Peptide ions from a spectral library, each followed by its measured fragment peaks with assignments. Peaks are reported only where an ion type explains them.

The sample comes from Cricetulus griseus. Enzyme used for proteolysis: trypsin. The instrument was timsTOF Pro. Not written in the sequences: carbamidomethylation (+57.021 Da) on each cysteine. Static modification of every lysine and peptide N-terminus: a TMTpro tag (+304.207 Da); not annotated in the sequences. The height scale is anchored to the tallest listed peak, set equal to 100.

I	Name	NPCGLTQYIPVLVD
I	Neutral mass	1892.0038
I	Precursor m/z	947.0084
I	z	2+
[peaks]
Masse 136.076 Int. 42 "Y immonium"
Masse 169.134 Int. 82 "internal PV-CO"
Masse 183.148 Int. 4 "internal IP-CO"
Masse 185.164 Int. 22 "internal VL-CO"
Masse 197.129 Int. 49 "internal PV"
Masse 211.145 Int. 3 "internal IP"
Masse 213.160 Int. 6 "internal VL"
Masse 233.116 Int. 2 "y2"
Masse 310.214 Int. 12 "internal IPV"
Masse 315.112 Int. 2 "internal PCG"
Masse 346.198 Int. 3 "y3"
Masse 409.282 Int. 11 "internal PVLV"
Masse 419.258 Int. 11 "b1"
Masse 542.317 Int. 51 "y5"
Masse 655.395 Int. 6 "y6"
Masse 657.301 Int. 3 "internal PCGLTQ"
Masse 733.360 Int. 19 "b4"
Masse 846.446 Int. 46 "b5"
Masse 929.475 Int. 23 "b6-H2O"
Masse 1057.540 Int. 21 "b7-H2O"
Masse 1075.552 Int. 37 "b7"
Masse 1210.628 Int. 6 "a8"
Masse 1238.615 Int. 100 "b8"
Masse 1351.701 Int. 56 "b9"
Estimated probability: 0.99

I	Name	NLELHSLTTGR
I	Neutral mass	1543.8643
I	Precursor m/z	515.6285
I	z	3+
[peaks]
Masse 110.072 Int. 100 "H immonium"
Masse 167.098 Int. 6 "y3++"
Masse 315.181 Int. 24 "y3-H2O"
Masse 419.257 Int. 22 "b1"
Masse 434.237 Int. 5 "y4"
Masse 504.346 Int. 11 "a2"
Masse 532.341 Int. 19 "b2"
Masse 547.319 Int. 9 "y5"
Masse 616.341 Int. 5 "y6-H2O"
Masse 633.385 Int. 6 "a3"
Masse 634.351 Int. 29 "y6"
Masse 661.383 Int. 25 "b3"
Masse 771.409 Int. 11 "y7"
Masse 774.463 Int. 5 "b4"
Masse 884.494 Int. 2 "y8"
Estimated probability: 0.99

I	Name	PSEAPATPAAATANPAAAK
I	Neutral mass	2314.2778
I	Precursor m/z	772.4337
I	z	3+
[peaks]
Masse 270.143 Int. 10 "internal PAT"
Masse 451.320 Int. 7 "y1"
Masse 522.351 Int. 51 "y2"
Masse 593.397 Int. 63 "y3"
Masse 600.333 Int. 21 "b3-H2O"
Masse 618.340 Int. 26 "b3"
Masse 661.380 Int. 25 "a4"
Masse 664.421 Int. 23 "y4"
Masse 689.380 Int. 82 "b4"
Masse 761.481 Int. 100 "y5"
Masse 829.473 Int. 13 "a6"
Masse 857.470 Int. 14 "b6"
Masse 875.524 Int. 8 "y6"
Masse 957.533 Int. 9 "y18++"
Masse 958.520 Int. 46 "b7"
Masse 1554.820 Int. 14 "b14"
Estimated probability: 0.99